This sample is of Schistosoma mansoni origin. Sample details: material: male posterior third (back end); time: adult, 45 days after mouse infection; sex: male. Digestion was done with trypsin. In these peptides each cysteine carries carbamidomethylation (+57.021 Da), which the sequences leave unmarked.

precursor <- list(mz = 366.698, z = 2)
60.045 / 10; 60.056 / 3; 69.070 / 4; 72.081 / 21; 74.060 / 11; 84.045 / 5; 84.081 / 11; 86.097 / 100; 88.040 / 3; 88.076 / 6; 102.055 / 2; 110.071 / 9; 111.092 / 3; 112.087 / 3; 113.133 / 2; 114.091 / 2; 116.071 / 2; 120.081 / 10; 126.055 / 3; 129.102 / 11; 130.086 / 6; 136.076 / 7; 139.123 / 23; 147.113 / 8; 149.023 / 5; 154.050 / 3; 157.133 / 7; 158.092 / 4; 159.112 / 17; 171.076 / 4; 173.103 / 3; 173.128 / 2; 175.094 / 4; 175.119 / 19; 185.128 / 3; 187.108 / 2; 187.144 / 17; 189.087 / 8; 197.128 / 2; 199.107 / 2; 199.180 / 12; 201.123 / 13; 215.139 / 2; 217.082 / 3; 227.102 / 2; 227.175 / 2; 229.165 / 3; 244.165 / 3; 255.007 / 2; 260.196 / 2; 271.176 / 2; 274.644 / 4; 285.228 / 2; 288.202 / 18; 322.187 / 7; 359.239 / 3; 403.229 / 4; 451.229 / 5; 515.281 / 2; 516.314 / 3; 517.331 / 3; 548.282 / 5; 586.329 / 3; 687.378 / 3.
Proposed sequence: STSNVPK, 85%
Chemical formula: C30H53N9O12
Theoretical neutral mass: 731.3814 Da
Intensity explained: 20%
Bond coverage: 3 of 6
From protein: Putative kinectin (Kinesin receptor) (CG-1 antigen) (A0A3Q0KMG6)
Location: 787-793
Protein's organism: Schistosoma mansoni
Precursor neutral mass: 731.381 Da
Ion assignments:
m/z 147.11: y1
m/z 244.17: y2
m/z 189.09: b2
m/z 129.10: y1-H2O
m/z 130.09: y1-NH3
m/z 171.08: b2-H2O
m/z 60.05: a1
m/z 72.08: imm V
m/z 74.06: imm T
m/z 84.08: imm K-NH3